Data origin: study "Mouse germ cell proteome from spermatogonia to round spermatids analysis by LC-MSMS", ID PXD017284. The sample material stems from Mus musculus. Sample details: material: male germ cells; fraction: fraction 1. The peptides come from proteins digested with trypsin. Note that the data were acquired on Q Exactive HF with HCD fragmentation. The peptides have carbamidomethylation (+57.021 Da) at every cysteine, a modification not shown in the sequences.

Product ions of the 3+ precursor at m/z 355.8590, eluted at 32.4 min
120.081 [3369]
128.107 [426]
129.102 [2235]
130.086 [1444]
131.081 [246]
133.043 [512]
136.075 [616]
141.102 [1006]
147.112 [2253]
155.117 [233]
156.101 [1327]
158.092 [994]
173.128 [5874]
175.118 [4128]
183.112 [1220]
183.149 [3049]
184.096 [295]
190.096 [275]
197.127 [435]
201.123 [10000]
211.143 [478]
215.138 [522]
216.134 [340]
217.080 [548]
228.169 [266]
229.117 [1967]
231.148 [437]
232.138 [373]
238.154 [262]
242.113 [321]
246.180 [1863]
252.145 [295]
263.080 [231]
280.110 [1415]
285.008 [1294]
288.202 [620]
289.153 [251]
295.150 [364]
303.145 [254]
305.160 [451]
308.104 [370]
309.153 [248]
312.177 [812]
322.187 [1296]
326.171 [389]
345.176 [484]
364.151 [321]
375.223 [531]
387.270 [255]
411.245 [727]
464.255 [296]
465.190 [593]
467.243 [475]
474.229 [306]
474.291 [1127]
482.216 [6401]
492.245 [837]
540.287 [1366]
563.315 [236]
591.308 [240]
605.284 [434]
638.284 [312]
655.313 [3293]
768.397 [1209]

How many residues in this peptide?
Number of residues: 9.

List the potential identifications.
SLPIDEVHR (99%)

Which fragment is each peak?
| m/z | ion |
|---|---|
| 158.092 | y1-17 |
| 173.128 | a2 |
| 175.118 | y1 |
| 183.112 | b2-18 |
| 183.149 | LP-28 internal |
| 201.123 | b2 |
| 211.143 | LP internal |
| 229.117 | ID internal |
| 289.153 | y7^3+ |
| 295.150 | y2-17 |
| 312.177 | y2 |
| 326.171 | PID internal |
| 411.245 | y3 |
| 540.287 | y4 |
| 638.284 | y5-17 |
| 655.313 | y5 |
| 768.397 | y6 |
Another precursor seems to contribute: KSEFVVEVK [z=3] - y1 147.112, b2 216.134, y2 246.180, b3 345.176, y3 375.223, y4 474.291, b4 492.245, b5 591.308